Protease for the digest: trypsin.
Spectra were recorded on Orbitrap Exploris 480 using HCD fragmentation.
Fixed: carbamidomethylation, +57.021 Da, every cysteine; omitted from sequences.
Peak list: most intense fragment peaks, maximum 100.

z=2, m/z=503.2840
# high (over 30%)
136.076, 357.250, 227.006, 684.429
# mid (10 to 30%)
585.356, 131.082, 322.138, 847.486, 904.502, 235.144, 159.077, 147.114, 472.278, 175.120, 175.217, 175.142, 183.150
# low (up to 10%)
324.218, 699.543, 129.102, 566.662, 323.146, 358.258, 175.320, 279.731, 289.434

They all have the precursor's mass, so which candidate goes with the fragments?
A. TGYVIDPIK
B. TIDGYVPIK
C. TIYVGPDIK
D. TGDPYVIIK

A: TGYVIDPIK. b and y ions with a match: 9 for A, 3 for B, 3 for C and 4 for D.

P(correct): 99%
Identified fragments:
129.102	y1-H2O
131.082	a2
136.076	immonium Y
147.114	y1
159.077	b2
322.138	b3
357.250	y3
472.278	y4
585.356	y5
684.429	y6
847.486	y7
904.502	y8